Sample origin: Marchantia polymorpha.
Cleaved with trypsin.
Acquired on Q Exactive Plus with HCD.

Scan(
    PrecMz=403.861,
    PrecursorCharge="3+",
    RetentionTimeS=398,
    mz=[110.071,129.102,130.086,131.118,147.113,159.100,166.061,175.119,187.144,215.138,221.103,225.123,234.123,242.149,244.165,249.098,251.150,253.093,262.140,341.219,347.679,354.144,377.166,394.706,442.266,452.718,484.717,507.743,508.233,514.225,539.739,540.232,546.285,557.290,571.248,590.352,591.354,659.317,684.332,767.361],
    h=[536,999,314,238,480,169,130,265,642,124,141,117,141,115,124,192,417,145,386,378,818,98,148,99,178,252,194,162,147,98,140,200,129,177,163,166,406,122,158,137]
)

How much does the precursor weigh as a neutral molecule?
1208.561 Da, the result of (m/z minus 1.00728) times 3.

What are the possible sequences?
IQHM[Oxidation]LGHDDK
Estimated confidence: 0.99

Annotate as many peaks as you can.
110.071: Imm-H
129.102: y1-18
130.086: y1-17
147.113: y1
225.123: b2-17
242.149: b2
262.140: y2
377.166: y3
452.718: y8-64^2+
484.717: y8^2+
508.233: b4-18
514.225: y4
539.739: y9-18^2+
540.232: y9-17^2+
571.248: y5
684.332: y6

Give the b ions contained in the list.
b2.

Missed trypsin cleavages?
Count: 0.